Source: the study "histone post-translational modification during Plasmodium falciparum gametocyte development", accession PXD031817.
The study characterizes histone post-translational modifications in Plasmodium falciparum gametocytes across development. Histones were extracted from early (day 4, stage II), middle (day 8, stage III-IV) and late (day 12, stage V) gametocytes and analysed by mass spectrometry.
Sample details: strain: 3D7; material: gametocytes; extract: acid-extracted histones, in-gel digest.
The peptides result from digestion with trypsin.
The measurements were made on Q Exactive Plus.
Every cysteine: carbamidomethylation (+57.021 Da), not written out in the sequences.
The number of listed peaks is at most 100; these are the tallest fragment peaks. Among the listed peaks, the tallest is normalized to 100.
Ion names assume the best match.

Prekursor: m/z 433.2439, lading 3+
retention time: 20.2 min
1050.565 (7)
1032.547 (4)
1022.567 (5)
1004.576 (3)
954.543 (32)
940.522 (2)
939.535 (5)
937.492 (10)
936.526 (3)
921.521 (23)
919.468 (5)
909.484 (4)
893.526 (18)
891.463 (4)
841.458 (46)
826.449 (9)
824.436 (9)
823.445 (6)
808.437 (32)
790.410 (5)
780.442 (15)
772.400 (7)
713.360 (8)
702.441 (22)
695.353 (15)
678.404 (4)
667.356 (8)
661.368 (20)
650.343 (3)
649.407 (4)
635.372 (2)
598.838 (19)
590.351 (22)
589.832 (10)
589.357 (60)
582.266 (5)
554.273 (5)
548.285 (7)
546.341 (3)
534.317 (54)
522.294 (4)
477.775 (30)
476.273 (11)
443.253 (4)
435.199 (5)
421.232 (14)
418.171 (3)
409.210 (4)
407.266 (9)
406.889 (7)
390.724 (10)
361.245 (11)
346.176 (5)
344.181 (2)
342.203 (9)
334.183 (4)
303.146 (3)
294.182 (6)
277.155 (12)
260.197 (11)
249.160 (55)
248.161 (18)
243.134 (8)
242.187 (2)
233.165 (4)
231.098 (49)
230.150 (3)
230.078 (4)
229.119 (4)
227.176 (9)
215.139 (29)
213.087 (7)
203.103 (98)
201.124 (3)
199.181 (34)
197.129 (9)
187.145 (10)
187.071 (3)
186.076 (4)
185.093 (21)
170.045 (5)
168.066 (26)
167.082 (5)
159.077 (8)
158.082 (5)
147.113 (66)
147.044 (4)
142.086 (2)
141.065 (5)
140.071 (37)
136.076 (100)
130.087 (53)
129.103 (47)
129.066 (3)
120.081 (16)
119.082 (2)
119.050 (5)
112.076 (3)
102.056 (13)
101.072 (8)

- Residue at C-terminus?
  It is lysine (K).

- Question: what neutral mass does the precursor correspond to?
  Neutral mass: 1296.710 Da; formula: (m/z − 1.00728) × 3.

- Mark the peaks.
  147.113 → y1 +K
260.197 → y2 +L
407.266 → y3 +F
522.294 → y4 +D
841.458 → y6 +YR
421.232 → y6(2+)
954.543 → y7 +I
477.775 → y7(2+)
534.317 → y8(2+) +I
598.838 → y9(2+) +E
231.098 → b2 +TE
344.181 → b3 +I
891.463 → b7
129.103 → y1-H2O
130.087 → y1-NH3
242.187 → y2-H2O
661.368 → y5-NH3
823.445 → y6-H2O
824.436 → y6-NH3
936.526 → y7-H2O
589.832 → y9-H2O(2+)
213.087 → b2-H2O
203.103 → a2
199.181 → internal-II-CO
215.139 → internal-EI-CO
227.176 → internal-II
243.134 → internal-EI
249.160 → internal-IY-CO
277.155 → internal-IY
435.199 → internal-YRD
546.341 → internal-IIYR
548.285 → internal-IYRD
582.266 → internal-YRDF
102.056 → imm(E)
120.081 → imm(F)
136.076 → imm(Y)

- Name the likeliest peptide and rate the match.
  TEIIYRDFLK
Confidence in the match: 99%

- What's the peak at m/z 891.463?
  m/z 891.463 is due to b7, that is, the first 7 residues (TEIIYRD), charge 1+.